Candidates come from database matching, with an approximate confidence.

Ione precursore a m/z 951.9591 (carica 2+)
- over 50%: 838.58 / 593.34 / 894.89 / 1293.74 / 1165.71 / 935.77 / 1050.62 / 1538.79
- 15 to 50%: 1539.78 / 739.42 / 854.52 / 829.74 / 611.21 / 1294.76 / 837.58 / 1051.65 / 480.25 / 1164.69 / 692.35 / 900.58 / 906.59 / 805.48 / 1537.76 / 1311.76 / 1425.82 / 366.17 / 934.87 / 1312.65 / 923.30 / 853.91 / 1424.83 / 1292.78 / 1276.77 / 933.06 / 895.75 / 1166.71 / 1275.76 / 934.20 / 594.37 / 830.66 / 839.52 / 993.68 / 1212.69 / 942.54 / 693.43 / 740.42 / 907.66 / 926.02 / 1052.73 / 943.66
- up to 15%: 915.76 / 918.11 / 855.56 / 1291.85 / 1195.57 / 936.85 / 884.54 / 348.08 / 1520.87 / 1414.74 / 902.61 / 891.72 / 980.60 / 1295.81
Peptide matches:
#1 DLHNMQNGSTLVCTLTR (confidence 99%)
PTMs: none
Monoisotopic mass: 1901.9088 Da
Precursor error: -2.7 ppm
Intensity explained: 33%
Bond coverage: 10 of 16
Source protein: Methylcytosine dioxygenase TET2 (TET2, Q6N021)
Order not fixed by the main ion series: D1-H3, C13-R17
Fragment assignments: 366.17 = b_3, 480.25 = b_4, 593.34 = y_5, 594.37 = y_5 isotope, 611.21 = b_5, 692.35 = y_6, 693.43 = y_6 isotope, 739.42 = b_6, 740.42 = b_6 isotope, 805.48 = y_7, 906.59 = y_8, 907.66 = y_8 isotope, 993.68 = y_9, 1050.62 = y_10, 1051.65 = y_10 isotope, 1164.69 = y_11, 1275.76 = y_12-NH3, 1292.78 = y_12, 1537.76 = y_14

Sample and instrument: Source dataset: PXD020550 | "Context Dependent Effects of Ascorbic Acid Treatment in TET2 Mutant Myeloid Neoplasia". Species sampled: Homo sapiens. Cleaved with trypsin. Instrument and fragmentation method: LTQ Orbitrap Elite, CID. Expect fragment mass errors of up to 0.5 m/z.